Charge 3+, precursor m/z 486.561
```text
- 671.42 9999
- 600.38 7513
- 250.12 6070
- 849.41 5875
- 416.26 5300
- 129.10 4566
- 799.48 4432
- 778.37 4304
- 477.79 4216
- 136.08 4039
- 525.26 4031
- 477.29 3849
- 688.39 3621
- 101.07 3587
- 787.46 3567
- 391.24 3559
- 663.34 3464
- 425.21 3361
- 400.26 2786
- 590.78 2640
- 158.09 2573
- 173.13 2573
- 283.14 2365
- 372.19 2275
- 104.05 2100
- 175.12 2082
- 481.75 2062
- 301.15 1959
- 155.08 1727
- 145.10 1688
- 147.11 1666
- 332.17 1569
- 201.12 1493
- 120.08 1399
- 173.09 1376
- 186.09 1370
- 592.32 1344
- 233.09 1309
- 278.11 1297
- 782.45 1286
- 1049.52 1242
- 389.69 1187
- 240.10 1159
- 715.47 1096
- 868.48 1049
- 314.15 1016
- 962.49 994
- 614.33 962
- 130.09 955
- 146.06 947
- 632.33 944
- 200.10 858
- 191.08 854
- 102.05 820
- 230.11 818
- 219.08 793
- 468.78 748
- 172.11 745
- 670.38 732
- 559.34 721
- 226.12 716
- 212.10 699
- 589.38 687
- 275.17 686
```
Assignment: NYMSLADGSEKSR [0.99]
PTMs: none; Share of listed intensity explained: 34%; Bonds covered: 7 of 12; Taxon: Akkermansia muciniphila
Matched peaks:
```text
- 671.42 9999 [unassigned]
- 600.38 7513 [unassigned]
- 250.12 6070 [a2]
- 849.41 5875 [y8]
- 416.26 5300 [unassigned]
- 129.10 4566 [unassigned]
- 799.48 4432 [unassigned]
- 778.37 4304 [y7]
- 477.79 4216 [unassigned]
- 136.08 4039 [immonium Y]
- 525.26 4031 [y10++]
- 477.29 3849 [unassigned]
- 688.39 3621 [unassigned]
- 101.07 3587 [unassigned]
- 787.46 3567 [unassigned]
- 391.24 3559 [unassigned]
- 663.34 3464 [y6]
- 425.21 3361 [y8++]
- 400.26 2786 [unassigned]
- 590.78 2640 [y11++]
- 158.09 2573 [y1-NH3]
- 173.13 2573 [unassigned]
- 283.14 2365 [unassigned]
- 372.19 2275 [unassigned]
- 104.05 2100 [immonium M]
- 175.12 2082 [y1]
- 481.75 2062 [y9++]
- 301.15 1959 [unassigned]
- 155.08 1727 [unassigned]
- 145.10 1688 [unassigned]
- 147.11 1666 [unassigned]
- 332.17 1569 [y6++]
- 201.12 1493 [unassigned]
- 120.08 1399 [unassigned]
- 173.09 1376 [unassigned]
- 186.09 1370 [unassigned]
- 592.32 1344 [unassigned]
- 233.09 1309 [unassigned]
- 278.11 1297 [b2]
- 782.45 1286 [unassigned]
- 1049.52 1242 [y10]
- 389.69 1187 [y7++]
- 240.10 1159 [unassigned]
- 715.47 1096 [unassigned]
- 868.48 1049 [unassigned]
- 314.15 1016 [unassigned]
- 962.49 994 [y9]
- 614.33 962 [unassigned]
- 130.09 955 [unassigned]
- 146.06 947 [unassigned]
- 632.33 944 [unassigned]
- 200.10 858 [unassigned]
- 191.08 854 [unassigned]
- 102.05 820 [immonium E]
- 230.11 818 [unassigned]
- 219.08 793 [unassigned]
- 468.78 748 [unassigned]
- 172.11 745 [unassigned]
- 670.38 732 [unassigned]
- 559.34 721 [unassigned]
- 226.12 716 [unassigned]
- 212.10 699 [unassigned]
- 589.38 687 [unassigned]
- 275.17 686 [unassigned]
```

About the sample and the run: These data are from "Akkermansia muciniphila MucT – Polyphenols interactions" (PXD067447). Origin (species): Akkermansia muciniphila ATCC BAA-835. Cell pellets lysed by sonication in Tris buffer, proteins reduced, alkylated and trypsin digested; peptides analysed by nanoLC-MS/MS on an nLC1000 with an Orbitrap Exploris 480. The sample: strain: MucT (ATCC BAA-835); material: cells; medium: basal medium; treatment: vehicle control; time: 21 h. The proteins had been digested by trypsin. The measurements used Orbitrap Exploris 480 as the mass spectrometer and HCD for fragmentation.